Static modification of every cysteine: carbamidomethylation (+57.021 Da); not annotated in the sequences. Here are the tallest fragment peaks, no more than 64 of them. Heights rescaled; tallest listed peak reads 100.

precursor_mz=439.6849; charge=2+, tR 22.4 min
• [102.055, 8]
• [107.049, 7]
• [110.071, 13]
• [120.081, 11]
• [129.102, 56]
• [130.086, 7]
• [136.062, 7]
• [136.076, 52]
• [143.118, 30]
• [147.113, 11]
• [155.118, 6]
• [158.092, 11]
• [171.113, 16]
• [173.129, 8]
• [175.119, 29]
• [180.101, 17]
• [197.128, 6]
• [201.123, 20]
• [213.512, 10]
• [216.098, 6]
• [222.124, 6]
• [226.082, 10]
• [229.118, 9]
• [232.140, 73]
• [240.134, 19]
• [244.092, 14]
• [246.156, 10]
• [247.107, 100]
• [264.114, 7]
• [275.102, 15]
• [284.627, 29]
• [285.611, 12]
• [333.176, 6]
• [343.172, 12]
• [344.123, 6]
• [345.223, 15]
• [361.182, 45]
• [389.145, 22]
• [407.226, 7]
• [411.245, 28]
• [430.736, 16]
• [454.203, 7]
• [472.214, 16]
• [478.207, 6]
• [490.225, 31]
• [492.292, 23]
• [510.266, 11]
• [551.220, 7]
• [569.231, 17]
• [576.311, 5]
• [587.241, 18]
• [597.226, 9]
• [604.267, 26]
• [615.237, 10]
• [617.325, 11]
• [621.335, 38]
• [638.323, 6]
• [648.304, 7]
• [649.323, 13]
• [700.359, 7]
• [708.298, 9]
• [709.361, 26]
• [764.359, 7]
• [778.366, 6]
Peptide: (pyro)-QYNEEGR 99%
Modifications: cyclisation to pyroglutamate on the N-terminus | Explained intensity: 44% | Backbone bonds with an ion: 5 of 6 | From protein: Heterogeneous nuclear ribonucleoprotein U-like protein 1 (Hnrnpul1, Q8VDM6) | Species: Mus musculus
Labelled peaks: 247.107 a2 | 232.140 y2 | 136.076 Imm-Y | 361.182 y3 | 490.225 y4 | 175.119 y1 | 604.267 y5 | 389.145 b3 | 587.241 y5-17 | 472.214 y4-18 | 275.102 b2 | 244.092 NE internal | 343.172 y3-18 | 158.092 y1-17 | 226.082 NE-18 internal | 102.055 Imm-E | 216.098 NE-28 internal

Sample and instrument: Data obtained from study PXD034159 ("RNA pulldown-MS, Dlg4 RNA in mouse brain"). The sample was prepared from Mus musculus. The sample: material: brain lysate; extract: RNA pulldown eluate (biotin elution). Protein cleavage by trypsin. The data come from Q Exactive HF.